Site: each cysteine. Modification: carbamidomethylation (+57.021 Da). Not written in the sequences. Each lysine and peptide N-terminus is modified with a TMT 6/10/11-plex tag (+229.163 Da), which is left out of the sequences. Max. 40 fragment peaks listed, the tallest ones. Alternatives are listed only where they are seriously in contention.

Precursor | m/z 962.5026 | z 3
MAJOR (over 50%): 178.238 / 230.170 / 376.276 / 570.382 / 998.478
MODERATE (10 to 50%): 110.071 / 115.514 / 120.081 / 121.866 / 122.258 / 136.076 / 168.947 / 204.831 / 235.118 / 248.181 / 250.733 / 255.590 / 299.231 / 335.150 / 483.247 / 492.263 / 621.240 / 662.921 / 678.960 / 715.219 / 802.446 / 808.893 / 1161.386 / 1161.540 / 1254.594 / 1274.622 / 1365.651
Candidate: FDYSQQYIPHGYMELTIPPK (90%)
Modifications: only the fixed ones; Chemical formula: C130[13C]8H203N27[15N]2O36S; Share of listed intensity explained: 44%; Bond coverage: 6 of 19; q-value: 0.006; From protein: Kynurenine 3-monooxygenase (KMO, A0ABI7WF44); Residues whose order the peaks leave open: F1-D2, Y3-Q6, P9-I17
Peak annotations: 110.071 (imm H) | 120.081 (imm F) | 136.076 (imm Y) | 230.170 (tag ion) | 376.276 (y1) | 492.263 (b2) | 570.382 (y3) | 998.478 (b6) | 1161.540 (b7) | 1274.622 (b8)

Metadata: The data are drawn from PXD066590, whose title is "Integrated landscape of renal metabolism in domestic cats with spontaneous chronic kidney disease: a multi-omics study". organism=Felis catus. Enzyme: trypsin. Measurements were performed with Orbitrap Fusion Lumos as the instrument.